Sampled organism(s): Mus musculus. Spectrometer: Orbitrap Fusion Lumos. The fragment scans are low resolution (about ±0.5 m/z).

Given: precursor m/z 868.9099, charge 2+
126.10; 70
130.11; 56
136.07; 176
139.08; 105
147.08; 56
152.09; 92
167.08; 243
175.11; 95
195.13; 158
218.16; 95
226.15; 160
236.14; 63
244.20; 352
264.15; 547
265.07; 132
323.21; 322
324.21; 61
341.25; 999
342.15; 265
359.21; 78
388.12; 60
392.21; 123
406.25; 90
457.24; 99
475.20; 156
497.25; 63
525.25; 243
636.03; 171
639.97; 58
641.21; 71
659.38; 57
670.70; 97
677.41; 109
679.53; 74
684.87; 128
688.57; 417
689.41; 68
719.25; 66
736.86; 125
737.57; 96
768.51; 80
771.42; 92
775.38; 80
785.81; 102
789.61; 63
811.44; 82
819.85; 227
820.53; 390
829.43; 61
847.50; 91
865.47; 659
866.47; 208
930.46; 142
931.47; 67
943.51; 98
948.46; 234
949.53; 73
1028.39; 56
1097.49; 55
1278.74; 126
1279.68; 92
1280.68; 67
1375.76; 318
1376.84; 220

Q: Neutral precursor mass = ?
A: 1735.805 Da, i.e. (m/z − 1.00728) × 2.

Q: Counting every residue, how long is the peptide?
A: 16 residues long.

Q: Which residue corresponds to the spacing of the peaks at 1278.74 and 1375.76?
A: Observed 97.02, residue mass 97.05, matched to proline (P).

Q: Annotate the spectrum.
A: 175.11 y(1) +R; 359.21 y(3) +PS; 829.43 y(8); 943.51 y(9) +N; 1278.74 y(12) +PTH; 639.97 y(12)++; 1375.76 y(13) +P; 688.57 y(13)++; 736.86 y(14)++ +P; 785.81 y(15)++ +P; 244.20 y(2)-H2O; 341.25 y(3)-H2O; 811.44 y(8)-H2O; 679.53 y(13)-H2O++; 167.08 b(2)-H3PO4; 264.15 b(3)-H3PO4; 641.21 b(13)-H3PO4++; 819.85 prec-H3PO4++; 1279.68 y(12) isotope; 1376.84 y(13) isotope

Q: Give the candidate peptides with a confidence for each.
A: S(+79.97)PPPPTHNTQLGAPSR
Posterior probability: 99%
Close rivals: -

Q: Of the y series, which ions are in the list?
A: y1, y3, y8, y9, y12, y13, y14 and y15.

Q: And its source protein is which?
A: Myocyte-specific enhancer factor 2D (Mef2d, Q63943), residues 251 to 266.

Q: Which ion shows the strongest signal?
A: It is y(3)-H2O at m/z 341.25: the last 3 residues (PSR), charge 1+ after loss of water.